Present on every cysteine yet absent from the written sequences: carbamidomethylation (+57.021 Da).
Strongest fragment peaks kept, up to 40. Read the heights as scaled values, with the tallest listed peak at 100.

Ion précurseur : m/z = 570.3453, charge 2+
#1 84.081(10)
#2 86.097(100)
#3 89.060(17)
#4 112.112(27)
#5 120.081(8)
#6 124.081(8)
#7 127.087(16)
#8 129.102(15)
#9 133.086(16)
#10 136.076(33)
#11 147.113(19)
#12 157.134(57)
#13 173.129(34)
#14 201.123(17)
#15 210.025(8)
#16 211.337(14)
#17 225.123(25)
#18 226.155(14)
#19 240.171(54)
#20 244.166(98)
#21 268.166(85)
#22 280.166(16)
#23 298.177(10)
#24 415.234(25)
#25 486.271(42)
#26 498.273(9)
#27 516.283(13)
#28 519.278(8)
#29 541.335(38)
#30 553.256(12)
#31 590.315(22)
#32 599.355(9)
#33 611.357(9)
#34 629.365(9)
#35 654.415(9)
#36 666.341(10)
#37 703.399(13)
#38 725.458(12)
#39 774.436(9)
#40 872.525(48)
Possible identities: {"[Delta:H(2)C(2)]-IQFALPSIPK": "90%"}
Modifications: an acetaldehyde adduct on the N-terminus; Intensity explained: 69%; Backbone bonds with an ion: 6 of 9; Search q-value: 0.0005; Protein: peptidylprolyl isomerase (slr0208, Q55780); Neutral mass: 1138.676 Da; Order not shown by the fragments: I1-Q2, P6-I8
Explained peaks: y1 +K = 147.113, y2 +P = 244.166, y5 +PSI = 541.335, y6 +L = 654.415, y7 +A = 725.458, y8 +F = 872.525, b2 +[Delta:H(2)C(2)]-IQ = 268.166, b3 +F = 415.234, b4 +A = 486.271, b5 +L = 599.355, y1-18 = 129.102, y2-18 = 226.155, a1 = 112.112, a2 = 240.171, int. SI-28 = 173.129, int. SI = 201.123, int. LPS-18 = 280.166, int. LPS = 298.177, Imm-K-17 = 84.081, Imm-L/I = 86.097, Imm-F = 120.081

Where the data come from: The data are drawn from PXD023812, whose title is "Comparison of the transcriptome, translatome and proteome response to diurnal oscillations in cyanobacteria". Species sampled: Synechocystis sp. PCC 6803 substr. GT-I. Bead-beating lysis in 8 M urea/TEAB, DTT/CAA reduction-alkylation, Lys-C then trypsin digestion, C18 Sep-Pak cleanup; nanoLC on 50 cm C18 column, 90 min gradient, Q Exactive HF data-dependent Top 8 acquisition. Experimental condition: strain: PCC 6803 substrain GT-I; material: cells; medium: BG-11; setting: turbidostat photobioreactor, artificial day-night light regime, 7% CO2. Proteins were proteolysed with trypsin. Recorded with HCD fragmentation (instrument: Q Exactive HF).